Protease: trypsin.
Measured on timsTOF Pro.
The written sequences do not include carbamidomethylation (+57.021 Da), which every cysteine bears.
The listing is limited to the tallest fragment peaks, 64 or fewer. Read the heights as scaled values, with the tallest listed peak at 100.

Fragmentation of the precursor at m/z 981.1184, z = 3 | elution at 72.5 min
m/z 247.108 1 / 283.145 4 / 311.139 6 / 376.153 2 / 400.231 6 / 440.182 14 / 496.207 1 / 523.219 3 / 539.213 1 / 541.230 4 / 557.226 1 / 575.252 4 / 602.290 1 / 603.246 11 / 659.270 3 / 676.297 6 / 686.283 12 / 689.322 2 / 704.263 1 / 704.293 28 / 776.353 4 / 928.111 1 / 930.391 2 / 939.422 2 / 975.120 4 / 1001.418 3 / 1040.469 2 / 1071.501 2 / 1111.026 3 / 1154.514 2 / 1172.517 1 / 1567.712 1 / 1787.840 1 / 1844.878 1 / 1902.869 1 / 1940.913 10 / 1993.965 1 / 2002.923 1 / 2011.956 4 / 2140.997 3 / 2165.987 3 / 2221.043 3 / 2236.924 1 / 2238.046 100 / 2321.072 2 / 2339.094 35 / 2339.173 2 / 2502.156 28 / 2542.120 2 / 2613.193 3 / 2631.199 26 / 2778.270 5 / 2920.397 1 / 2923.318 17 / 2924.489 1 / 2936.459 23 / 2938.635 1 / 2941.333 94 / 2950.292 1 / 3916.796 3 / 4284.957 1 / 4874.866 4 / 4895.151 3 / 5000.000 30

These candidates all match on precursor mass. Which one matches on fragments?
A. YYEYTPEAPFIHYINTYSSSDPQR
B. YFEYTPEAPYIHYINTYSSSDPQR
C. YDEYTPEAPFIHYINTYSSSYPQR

Option B, YFEYTPEAPYIHYINTYSSSDPQR.

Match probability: 0.99
Peak annotations: 400.231 is y3+ | 602.290 is y5+ | 689.322 is y6+ | 776.353 is y7+ | 939.422 is y8+ | 1040.469 is y9+ | 1154.514 is y10+ | 1567.712 is y13+ | 1940.913 is y16+ | 2011.956 is y17+ | 2140.997 is y18+ | 2238.046 is y19+ | 2339.094 is y20+ | 2502.156 is y21+ | 2631.199 is y22+ | 2778.270 is y23+ | 311.139 is b2+ | 440.182 is b3+ | 603.246 is b4+ | 704.293 is b5+ | 930.391 is b7+ | 1001.418 is b8+ | 1787.840 is b14+ | 2002.923 is b16+ | 2165.987 is b17+ | 2542.120 is b21+ | 2221.043 is y19-NH3+ | 2321.072 is y20-H2O+ | 2613.193 is y22-H2O+ | 686.283 is b5-H2O+ | 283.145 is a2+ | 575.252 is a4+ | 676.297 is a5+ | 975.120 is prec-H2O+++ | 2941.333 is prec+ | 541.230 is int. FEYT